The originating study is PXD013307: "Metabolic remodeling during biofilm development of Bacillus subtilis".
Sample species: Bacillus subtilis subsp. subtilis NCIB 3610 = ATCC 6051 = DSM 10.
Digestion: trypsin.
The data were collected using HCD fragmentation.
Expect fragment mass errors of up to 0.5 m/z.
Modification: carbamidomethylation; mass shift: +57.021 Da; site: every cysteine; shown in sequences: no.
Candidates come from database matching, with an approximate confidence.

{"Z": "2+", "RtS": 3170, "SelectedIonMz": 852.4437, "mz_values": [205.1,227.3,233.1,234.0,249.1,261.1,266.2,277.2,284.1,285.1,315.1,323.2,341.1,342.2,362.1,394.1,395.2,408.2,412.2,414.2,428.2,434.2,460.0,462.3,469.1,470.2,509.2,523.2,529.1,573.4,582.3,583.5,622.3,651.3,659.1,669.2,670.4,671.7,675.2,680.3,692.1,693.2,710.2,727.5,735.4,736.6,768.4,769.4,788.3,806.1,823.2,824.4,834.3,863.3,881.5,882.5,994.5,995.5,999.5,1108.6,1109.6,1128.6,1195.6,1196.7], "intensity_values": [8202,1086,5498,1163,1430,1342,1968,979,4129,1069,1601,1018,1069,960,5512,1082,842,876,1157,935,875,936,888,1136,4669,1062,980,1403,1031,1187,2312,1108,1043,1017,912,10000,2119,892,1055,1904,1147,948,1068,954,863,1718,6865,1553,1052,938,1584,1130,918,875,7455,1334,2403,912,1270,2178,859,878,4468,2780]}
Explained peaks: y2+ +HK = 284.1, y3+ +Q = 412.2, y4+ +G = 469.1, y5+ +L = 582.3, y6+ +S = 669.2, y7+ +V = 768.4, y8+ +L = 881.5, y9+ +L = 994.5, y10+ +N = 1108.6, y11+ +S = 1195.6, b2+ +TM = 233.1, b3+ +E = 362.1, b4+ +F = 509.2, b6+ +SN = 710.2, b7+ +L = 823.2, y2-H2O+ = 266.2, y3-H2O+ = 394.1, y6-H2O+ = 651.3, b6-H2O+ = 692.1, a2+ = 205.1, y4+ isotope = 470.2, y6+ isotope = 670.4, y7+ isotope = 769.4, y8+ isotope = 882.5, y9+ isotope = 995.5, y10+ isotope = 1109.6, y11+ isotope = 1196.7
Top candidate: TMEFSNLLVSLGQHK
Probability correct: 0.99
Runners-up: none in contention
Modified residues: none
Formula: C75H122N20O23S
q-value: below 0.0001
From protein: L-cystine-binding protein TcyK (tcyK, O34852)